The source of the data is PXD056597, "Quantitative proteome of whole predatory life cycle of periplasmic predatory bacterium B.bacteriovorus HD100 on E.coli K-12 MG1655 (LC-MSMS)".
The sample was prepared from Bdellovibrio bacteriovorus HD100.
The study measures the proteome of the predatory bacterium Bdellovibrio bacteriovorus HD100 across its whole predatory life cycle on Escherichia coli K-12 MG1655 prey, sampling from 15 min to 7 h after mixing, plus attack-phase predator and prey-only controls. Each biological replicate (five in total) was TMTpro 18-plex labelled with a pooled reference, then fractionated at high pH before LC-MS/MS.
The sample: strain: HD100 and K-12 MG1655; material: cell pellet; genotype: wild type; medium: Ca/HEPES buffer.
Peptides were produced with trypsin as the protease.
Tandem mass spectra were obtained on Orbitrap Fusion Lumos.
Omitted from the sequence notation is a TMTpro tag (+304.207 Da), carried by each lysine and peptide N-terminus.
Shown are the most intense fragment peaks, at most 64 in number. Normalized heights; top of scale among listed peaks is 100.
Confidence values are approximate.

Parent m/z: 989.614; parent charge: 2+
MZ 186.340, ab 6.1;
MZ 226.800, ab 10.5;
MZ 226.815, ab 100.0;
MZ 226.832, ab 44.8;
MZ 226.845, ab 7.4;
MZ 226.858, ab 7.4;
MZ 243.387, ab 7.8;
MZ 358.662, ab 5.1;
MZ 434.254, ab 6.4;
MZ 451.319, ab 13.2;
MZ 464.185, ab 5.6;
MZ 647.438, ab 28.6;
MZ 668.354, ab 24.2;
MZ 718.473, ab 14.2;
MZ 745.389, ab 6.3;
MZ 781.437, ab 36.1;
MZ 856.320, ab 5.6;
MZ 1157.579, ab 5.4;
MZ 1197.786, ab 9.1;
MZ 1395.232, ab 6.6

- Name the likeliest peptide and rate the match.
  EYALPIGLVAPVK
Conf.: confident

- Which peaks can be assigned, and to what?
  b4 at 781.437 | y3 at 647.438 | b3 at 668.354 | y4 at 718.473 | y1 at 451.319 | y9 at 1197.786 | b1 at 434.254

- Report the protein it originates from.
  Uncharacterized protein (Bd1960, Q6MLP7), residues 89 to 101.

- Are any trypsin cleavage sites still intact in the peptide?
  None.